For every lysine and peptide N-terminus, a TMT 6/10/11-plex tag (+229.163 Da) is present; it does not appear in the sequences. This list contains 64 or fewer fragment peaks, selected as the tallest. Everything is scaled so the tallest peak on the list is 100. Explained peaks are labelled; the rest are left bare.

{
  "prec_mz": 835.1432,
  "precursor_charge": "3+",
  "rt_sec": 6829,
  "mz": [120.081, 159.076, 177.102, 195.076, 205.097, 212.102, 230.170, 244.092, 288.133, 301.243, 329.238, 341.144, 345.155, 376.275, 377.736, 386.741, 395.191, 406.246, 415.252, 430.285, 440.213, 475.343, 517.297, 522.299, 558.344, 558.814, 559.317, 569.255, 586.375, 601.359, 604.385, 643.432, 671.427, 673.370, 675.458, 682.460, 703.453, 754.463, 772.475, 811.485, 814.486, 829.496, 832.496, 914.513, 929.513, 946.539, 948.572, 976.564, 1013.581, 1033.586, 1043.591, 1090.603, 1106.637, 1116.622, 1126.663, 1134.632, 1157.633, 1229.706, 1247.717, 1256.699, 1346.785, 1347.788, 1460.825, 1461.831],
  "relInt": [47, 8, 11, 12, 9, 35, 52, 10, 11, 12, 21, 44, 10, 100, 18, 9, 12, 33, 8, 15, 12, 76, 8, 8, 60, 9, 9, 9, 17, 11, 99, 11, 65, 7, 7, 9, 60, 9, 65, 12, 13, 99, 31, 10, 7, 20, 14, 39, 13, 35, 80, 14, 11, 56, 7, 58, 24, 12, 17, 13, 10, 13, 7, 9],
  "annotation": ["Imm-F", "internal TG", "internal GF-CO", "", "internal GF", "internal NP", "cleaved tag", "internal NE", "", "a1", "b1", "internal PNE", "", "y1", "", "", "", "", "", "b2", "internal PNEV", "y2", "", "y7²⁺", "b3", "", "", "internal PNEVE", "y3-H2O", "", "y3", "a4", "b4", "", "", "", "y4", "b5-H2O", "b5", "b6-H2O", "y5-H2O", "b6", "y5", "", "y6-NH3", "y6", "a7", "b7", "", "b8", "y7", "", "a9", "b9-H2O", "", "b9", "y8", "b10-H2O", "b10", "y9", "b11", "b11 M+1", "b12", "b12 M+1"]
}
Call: VTQLTGFGTIVNPNEVEVK
How sure: 99%
Next best: nothing close
Modifications: only the fixed ones
Monoisotopic mass: 2502.4099 Da
Bonds covered: 18 of 18
Measured neutral mass: 2502.408 Da
Residues the ladder does not order: none

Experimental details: organism=Drosophila melanogaster. The sample: run type: fraction series; strain: w1118; material: thorax (skeletal muscle), male; mixed conditions: age 1 week and 8 weeks; fraction: 3. Digested with trypsin. The instrument was Orbitrap Fusion, and the fragmentation method was HCD.